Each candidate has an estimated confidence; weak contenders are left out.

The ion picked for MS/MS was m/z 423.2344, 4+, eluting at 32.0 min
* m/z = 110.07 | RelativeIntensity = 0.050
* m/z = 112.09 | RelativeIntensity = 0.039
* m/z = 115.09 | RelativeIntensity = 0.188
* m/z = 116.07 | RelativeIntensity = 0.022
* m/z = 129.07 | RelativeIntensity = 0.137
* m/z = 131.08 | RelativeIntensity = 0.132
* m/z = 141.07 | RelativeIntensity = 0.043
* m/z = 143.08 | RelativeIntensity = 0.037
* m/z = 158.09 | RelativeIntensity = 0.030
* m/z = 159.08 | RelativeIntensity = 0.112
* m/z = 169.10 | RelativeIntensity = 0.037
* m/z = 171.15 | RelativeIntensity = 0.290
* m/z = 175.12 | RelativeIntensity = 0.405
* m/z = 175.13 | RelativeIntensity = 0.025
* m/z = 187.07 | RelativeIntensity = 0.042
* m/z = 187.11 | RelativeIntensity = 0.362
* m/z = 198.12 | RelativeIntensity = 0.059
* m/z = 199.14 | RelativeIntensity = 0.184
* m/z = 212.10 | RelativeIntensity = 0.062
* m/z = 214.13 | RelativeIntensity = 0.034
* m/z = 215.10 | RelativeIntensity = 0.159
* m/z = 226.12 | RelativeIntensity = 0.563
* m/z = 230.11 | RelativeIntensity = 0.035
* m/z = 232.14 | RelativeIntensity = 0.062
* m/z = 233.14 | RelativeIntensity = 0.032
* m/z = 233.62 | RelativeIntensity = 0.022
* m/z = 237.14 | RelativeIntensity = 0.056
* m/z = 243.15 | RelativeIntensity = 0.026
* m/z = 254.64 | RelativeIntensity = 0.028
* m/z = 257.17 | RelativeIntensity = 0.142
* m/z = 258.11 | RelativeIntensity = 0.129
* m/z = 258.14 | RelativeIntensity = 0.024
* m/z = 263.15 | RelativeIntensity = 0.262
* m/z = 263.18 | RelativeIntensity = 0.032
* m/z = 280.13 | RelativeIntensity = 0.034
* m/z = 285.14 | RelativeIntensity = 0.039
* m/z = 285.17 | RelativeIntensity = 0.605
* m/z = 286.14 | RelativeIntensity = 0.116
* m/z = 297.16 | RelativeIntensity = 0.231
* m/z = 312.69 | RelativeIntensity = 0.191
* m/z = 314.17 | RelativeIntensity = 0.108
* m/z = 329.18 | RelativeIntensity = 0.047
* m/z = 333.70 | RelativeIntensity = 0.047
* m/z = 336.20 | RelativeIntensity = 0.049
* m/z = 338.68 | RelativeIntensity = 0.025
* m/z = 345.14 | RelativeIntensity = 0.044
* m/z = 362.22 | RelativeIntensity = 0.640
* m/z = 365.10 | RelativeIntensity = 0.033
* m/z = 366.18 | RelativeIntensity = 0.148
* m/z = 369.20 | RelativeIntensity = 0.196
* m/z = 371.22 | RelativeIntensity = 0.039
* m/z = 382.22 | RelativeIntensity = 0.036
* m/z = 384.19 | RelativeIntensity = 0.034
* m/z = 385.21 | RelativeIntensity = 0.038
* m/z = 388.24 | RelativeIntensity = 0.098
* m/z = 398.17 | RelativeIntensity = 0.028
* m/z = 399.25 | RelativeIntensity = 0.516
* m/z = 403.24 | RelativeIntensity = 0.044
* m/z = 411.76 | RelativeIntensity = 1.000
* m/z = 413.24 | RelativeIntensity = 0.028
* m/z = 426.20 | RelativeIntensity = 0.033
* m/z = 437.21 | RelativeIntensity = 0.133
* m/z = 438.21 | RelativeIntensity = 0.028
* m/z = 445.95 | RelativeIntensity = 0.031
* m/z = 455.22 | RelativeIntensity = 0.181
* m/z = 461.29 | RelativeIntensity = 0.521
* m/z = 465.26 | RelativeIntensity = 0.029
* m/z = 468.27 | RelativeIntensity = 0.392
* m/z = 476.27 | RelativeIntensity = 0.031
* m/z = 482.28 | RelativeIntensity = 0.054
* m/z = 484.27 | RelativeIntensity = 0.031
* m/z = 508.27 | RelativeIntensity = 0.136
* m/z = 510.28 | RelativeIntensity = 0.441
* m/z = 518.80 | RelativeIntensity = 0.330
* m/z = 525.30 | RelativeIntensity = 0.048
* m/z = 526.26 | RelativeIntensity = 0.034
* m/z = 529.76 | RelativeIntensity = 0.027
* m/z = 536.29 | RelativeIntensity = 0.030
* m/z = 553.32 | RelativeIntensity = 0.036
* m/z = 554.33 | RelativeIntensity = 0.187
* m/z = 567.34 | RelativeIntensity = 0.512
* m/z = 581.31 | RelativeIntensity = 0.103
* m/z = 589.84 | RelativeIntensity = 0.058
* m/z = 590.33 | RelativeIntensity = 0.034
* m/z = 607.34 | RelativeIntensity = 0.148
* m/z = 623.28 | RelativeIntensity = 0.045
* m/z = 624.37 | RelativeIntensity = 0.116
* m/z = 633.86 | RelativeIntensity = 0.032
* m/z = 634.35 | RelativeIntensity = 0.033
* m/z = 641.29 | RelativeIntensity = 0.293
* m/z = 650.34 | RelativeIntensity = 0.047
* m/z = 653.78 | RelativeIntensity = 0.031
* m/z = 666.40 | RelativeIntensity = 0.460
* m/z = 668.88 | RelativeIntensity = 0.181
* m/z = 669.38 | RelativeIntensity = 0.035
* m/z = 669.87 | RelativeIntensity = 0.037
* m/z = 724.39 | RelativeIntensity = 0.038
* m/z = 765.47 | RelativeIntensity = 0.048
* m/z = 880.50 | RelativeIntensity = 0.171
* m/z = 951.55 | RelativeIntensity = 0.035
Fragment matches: {"y1+": 175.12, "y3+": 388.24, "y4+": 525.30, "y4++": 263.15, "y5+": 624.37, "y5++": 312.69, "y6++": 362.22, "y7++": 411.76, "y8++": 461.29, "y9++": 518.80, "y10++": 554.33, "y11++": 589.84, "y13++": 668.88, "b2+": 129.07, "b3+": 226.12, "y1-NH3+": 158.09, "y3-NH3+": 371.22, "y4-NH3+": 508.27, "y4-NH3++": 254.64, "y5-NH3+": 607.34, "y7-NH3++": 403.24, "y14-NH3++": 724.39, "a3+": 198.12, "internal ASA-H2O": 212.10, "internal ASA": 230.11, "internal AAD": 258.11, "internal ADV": 286.14, "internal APQ": 297.16, "internal DVV": 314.17, "internal VVH": 336.20, "internal SAAD": 345.14, "internal PQAS": 384.19, "internal ADVV": 385.21, "internal PQASA": 455.22, "immonium H": 110.07, "immonium R-NH3": 112.09}
Likeliest peptide: GAPQASAADVVVVHGRR, probability 99%
Modifications: none | Calculated monoisotopic mass: 1688.9070 Da | Share of listed intensity explained: 47% | Backbone bonds with an ion: 13 of 16 | Protein match: 3-ketoacyl-CoA thiolase, peroxisomal (ACAA1, P09110) | Protein positions: 29-45 | Precursor neutral mass: 1688.908 Da

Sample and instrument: Source organism: Homo sapiens. For these spectra the fragmentation method was HCD.